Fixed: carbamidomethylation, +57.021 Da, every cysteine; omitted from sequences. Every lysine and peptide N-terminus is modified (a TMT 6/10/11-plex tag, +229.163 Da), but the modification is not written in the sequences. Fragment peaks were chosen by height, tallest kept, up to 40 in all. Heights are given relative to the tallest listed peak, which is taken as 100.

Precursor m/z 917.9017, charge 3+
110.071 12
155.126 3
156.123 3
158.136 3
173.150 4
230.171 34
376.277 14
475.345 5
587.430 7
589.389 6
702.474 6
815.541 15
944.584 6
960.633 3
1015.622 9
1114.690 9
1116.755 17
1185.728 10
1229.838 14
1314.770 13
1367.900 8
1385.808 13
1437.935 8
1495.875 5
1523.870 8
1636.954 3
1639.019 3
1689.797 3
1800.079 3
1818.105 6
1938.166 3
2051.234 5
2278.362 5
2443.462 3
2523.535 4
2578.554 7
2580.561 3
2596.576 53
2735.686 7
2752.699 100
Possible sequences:
- KLDEAVAEAHLGKLNVK - 99%
Modified residues: only the fixed ones
Elemental formula: C113[13C]16H219N27[15N]4O33
Monoisotopic mass: 2750.6830 Da
Mass error: +0.1 ppm
Intensity explained: 45%
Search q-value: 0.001
Protein match: Adenosylhomocysteinase (AHCY, P23526)
Location: 389-405
Measured neutral mass: 2750.683 Da
Labelled peaks: immonium H = 110.071, tag ion = 230.171, y1 = 376.277, y2 = 475.345, b1 = 587.430, y3 = 589.389, y4 = 702.474, b3 = 815.541, b4 = 944.584, b5 = 1015.622, b6 = 1114.690, y6 = 1116.755, b7 = 1185.728, y7 = 1229.838, b8 = 1314.770, b9 = 1385.808, y9 = 1437.935

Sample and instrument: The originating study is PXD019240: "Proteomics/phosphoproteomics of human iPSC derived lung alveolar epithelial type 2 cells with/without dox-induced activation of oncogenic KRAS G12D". The sample analysed here came from Homo sapiens. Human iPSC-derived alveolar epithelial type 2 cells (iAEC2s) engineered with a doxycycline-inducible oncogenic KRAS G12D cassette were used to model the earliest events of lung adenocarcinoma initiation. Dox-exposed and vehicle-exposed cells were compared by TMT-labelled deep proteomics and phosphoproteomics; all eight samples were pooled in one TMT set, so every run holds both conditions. The sample: strain: iPSC line with NKX2-1 GFP and SFTPC tdTomato reporters; material: iPSC-derived alveolar epithelial type 2 cells; genotype: doxycycline-inducible KRAS G12D in AAVS1; extract: whole proteome; tmt mix: doxycycline vs vehicle. Cleaved with trypsin. Measurements were performed with Q Exactive HF-X as the instrument. Processing: isotope clusters collapsed and converted to charge 1; other peaks left as measured.